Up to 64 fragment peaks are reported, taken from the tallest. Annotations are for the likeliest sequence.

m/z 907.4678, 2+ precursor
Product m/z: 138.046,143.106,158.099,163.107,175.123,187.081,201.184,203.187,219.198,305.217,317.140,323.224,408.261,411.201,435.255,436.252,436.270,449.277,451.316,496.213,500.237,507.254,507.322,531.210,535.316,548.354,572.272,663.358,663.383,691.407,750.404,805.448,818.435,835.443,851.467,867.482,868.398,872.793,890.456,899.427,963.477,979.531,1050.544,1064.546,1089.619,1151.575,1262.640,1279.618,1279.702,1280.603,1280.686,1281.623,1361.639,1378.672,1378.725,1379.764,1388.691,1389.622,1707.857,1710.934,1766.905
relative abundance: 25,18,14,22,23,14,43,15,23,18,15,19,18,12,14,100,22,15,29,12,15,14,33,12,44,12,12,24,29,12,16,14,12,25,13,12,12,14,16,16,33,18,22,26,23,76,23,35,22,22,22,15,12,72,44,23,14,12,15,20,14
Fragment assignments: 835.443 y7; 1064.546 y10; 1151.575 y11; 1279.618 y12; 1378.725 y13; 436.252 b1; 535.316 b2; 663.383 b3; 750.404 b4; 851.467 b5; 979.531 b7; 1050.544 b8; 890.456 b6-H2O; 408.261 a1; 507.322 a2
Sequences that fit:
* (itraq8)-MVQSTGAANAQYLR - 0.99
Share of listed intensity explained: 37%
Bond coverage: 7 of 13
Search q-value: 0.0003

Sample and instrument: Source species: Arachis hypogaea. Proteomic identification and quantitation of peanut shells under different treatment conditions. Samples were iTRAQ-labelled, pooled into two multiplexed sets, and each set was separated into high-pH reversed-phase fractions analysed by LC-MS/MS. Recorded for this sample: run type: fraction series; material: shell; extract: high-pH reversed-phase peptide fraction; itraq channels: mixed treatment conditions. The protein sample was treated with trypsin for digestion. MS instrument: TripleTOF 5600.